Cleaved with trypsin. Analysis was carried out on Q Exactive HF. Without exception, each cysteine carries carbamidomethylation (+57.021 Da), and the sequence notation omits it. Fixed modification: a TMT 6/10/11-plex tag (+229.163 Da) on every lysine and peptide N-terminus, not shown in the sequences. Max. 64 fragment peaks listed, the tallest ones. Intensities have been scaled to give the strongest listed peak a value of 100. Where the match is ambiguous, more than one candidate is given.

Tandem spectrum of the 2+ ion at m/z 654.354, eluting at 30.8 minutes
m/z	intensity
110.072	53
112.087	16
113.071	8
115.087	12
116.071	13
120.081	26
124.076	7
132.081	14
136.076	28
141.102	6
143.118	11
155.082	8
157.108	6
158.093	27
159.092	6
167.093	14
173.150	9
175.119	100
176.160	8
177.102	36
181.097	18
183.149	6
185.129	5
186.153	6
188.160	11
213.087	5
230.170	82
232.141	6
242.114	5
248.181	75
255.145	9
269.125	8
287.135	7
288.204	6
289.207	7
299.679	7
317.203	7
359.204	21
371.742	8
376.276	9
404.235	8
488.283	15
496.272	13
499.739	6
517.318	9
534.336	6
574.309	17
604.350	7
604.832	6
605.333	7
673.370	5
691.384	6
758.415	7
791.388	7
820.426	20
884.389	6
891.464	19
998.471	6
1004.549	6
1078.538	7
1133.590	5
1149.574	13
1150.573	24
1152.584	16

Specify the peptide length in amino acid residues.
10 amino acid residues.

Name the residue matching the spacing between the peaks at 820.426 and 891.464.
Between the peaks lies a gap of 71.038, matching alanine (A), for which the residue mass is 71.037.

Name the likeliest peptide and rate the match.
1) SSLSSEALER (99%)

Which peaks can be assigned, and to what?
immonium R-NH3 112.087
y1-H2O 157.108
y1-NH3 158.093
y1 175.119
whole tag 230.170
y2-NH3 287.135
a1 289.207
b1 317.203
b2 404.235
y4 488.283
b3 517.318
b4 604.350
b5-H2O 673.370
b5 691.384
y7 791.388
b6 820.426
b7 891.464
b8 1004.549
b9 1133.590

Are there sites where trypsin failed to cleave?
No site was missed.

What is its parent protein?
Methylase involved in ubiquinone/menaquinone biosynthesis-like (Synpcc7942_0046, Q31S91), residues 2 to 11.

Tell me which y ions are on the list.
y1, y4 and y7.

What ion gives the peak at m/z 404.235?
m/z 404.235, ion b2, the first 2 residues (SS), charge 1+.